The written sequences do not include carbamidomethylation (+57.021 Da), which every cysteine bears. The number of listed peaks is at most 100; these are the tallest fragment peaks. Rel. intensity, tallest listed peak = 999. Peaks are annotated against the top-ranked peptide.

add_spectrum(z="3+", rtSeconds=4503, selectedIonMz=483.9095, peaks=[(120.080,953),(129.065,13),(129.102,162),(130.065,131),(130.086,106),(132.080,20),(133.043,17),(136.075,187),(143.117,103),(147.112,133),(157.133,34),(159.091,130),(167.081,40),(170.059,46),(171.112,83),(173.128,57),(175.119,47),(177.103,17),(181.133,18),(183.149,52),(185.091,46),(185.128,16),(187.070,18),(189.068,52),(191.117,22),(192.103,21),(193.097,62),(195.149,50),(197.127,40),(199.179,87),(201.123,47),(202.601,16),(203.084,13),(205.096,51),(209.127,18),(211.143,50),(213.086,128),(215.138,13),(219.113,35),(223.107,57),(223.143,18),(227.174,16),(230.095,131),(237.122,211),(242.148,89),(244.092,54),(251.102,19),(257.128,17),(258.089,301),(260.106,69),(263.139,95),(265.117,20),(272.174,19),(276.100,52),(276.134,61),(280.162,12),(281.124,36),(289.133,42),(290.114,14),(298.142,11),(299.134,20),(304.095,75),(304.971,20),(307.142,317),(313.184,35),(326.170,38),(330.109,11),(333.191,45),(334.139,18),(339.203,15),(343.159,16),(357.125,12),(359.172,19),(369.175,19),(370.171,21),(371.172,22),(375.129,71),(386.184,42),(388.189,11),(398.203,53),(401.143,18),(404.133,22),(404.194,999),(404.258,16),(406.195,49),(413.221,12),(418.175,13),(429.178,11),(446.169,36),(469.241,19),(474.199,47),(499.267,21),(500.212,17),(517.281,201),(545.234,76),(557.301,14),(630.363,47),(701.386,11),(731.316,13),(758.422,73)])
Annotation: 147.112 [y1 +K], 307.142 [y2 +C], 404.194 [y3 +P], 202.601 [y3++], 517.281 [y4 +L], 630.363 [y5 +L], 758.422 [y7 +GA], 171.112 [b2 +VA], 343.159 [b4 +DG], 474.199 [b5 +M], 545.234 [b6 +A], 129.102 [y1-H2O], 130.086 [y1-NH3], 289.133 [y2-H2O], 290.114 [y2-NH3], 386.184 [y3-H2O], 499.267 [y4-H2O], 731.316 [b8-H2O], 143.117 [a2], 129.065 [int(GA)], 157.133 [int(AL-CO)], 177.103 [int(FG-CO)], 183.149 [int(LP-CO)], 185.128 [int(AL)], 187.070 [int(AD)], 189.068 [int(GM)], 191.117 [int(AF-CO)], 199.179 [int(LL-CO)], 203.084 [int(MA)], 205.096 [int(FG)], 211.143 [int(LP)], 219.113 [int(AF)], 227.174 [int(LL)], 230.095 [int(PC-CO)], 242.148 [int(GAL)], 244.092 [int(ADG)], 258.089 [int(PC)], 260.106 [int(GMA)], 276.134 [int(AFG)], 304.095 [int(DGM)], 371.172 [int(LPC)], 375.129 [int(ADGM)], 120.080 [imm F], 133.043 [imm C(cam)]
Interpretation: VADGMAFGALLPCK [very high, 99%]
PTMs: only the fixed ones
Elemental formula: C64H104N16O18S2
Calculated monoisotopic mass: 1448.7156 Da
Explained intensity: 68%
Backbone bonds with an ion: 10 of 13
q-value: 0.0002
From protein: Poly [ADP-ribose] polymerase 1 (Parp1, P11103)
Protein positions: 283-296
Species: Mus musculus
Observed mass: 1448.707 Da

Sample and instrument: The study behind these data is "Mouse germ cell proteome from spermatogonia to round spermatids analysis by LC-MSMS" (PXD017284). Origin (species): Mus musculus. The proteins had been digested by trypsin. Fragmentation was carried out by HCD, with Q Exactive HF as the instrument.